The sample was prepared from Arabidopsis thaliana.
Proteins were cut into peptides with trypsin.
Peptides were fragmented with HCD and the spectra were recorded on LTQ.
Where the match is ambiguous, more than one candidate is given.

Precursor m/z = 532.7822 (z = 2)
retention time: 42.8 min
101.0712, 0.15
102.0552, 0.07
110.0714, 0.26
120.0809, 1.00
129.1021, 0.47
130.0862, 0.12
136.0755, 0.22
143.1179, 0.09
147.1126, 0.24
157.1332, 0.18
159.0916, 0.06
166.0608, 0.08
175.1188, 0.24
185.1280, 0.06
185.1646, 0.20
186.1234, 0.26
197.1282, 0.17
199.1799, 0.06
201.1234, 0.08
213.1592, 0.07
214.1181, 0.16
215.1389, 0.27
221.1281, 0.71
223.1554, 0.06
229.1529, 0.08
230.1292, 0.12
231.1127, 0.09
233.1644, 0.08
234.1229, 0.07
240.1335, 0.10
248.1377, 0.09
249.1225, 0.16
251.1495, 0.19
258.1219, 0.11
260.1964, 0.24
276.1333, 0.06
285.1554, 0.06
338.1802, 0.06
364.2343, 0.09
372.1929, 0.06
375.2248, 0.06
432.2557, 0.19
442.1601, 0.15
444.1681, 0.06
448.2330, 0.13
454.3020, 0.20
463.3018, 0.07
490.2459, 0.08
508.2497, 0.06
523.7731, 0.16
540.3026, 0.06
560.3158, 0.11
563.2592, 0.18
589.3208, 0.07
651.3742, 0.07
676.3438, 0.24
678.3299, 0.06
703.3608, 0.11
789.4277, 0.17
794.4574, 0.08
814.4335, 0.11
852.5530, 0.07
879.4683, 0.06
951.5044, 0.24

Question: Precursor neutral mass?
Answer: 1063.550 Da, i.e. (m/z − 1.00728) × 2.

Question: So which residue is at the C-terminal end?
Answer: R, arginine.

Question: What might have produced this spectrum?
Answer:
- QFILDC(+57.02)LR (0.98)

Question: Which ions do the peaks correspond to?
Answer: 175.1188: y1; 448.2330: y3; 563.2592: y4; 676.3438: y5; 789.4277: y6; 276.1333: b2; 258.1219: b2-H2O; 372.1929: b3-NH3; 101.0712: a1; 248.1377: a2; 523.7731: prec-H2O^2; 120.0809: imm. F

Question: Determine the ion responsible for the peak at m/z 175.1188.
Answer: Identity of m/z 175.1188: y1 - the last residue (R), charge 1+.

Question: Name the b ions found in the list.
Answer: b2.